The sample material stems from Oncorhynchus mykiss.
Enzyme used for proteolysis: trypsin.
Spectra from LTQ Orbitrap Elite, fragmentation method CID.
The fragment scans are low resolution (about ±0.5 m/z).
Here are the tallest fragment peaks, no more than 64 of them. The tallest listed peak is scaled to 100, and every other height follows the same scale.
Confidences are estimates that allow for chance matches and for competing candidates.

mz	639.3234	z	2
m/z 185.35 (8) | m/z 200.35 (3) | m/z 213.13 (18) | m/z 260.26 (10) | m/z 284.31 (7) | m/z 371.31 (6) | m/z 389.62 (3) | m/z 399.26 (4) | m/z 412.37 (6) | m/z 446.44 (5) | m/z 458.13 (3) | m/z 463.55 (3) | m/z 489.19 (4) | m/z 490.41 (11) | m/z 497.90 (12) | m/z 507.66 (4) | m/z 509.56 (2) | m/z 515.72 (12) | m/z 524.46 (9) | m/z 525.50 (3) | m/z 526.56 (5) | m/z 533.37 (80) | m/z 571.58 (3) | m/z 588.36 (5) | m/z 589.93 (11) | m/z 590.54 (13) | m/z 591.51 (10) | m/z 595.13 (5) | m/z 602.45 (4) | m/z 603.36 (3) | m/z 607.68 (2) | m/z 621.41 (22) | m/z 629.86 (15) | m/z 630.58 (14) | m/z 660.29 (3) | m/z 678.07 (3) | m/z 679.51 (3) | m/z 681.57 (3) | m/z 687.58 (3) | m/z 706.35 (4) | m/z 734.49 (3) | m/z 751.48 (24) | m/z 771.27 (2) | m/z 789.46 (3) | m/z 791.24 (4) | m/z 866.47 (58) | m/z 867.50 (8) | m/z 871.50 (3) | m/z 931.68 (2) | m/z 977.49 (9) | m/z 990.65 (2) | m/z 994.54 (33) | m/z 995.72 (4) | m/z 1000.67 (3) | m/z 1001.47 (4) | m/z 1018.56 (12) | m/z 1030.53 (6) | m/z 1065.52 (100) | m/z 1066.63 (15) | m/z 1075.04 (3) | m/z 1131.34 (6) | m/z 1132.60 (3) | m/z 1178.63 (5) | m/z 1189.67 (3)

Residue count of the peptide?
A total of 11 residues.

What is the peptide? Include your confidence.
VLAQDC[Carbamidomethyl]TTELK, probability 0.99

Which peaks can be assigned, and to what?
260.26 -> y2 +LK | 490.41 -> y4 +TE | 751.48 -> y6 +C[Carbamidomethyl]T | 866.47 -> y7 +D | 994.54 -> y8 +Q | 497.90 -> y8 2+ | 1065.52 -> y9 +A | 533.37 -> y9 2+ | 1178.63 -> y10 +L | 589.93 -> y10 2+ | 213.13 -> b2 +VL | 284.31 -> b3 +A | 412.37 -> b4 +Q | 1018.56 -> b9 | 371.31 -> y3-H2O | 734.49 -> y6-NH3 | 977.49 -> y8-NH3 | 524.46 -> y9-H2O 2+ | 871.50 -> b8-H2O | 1000.67 -> b9-H2O | 1001.47 -> b9-NH3 | 185.35 -> a2 | 630.58 -> prec-H2O 2+ | 867.50 -> y7 13C | 995.72 -> y8 13C | 1066.63 -> y9 13C

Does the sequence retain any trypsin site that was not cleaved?
No missed cleavages.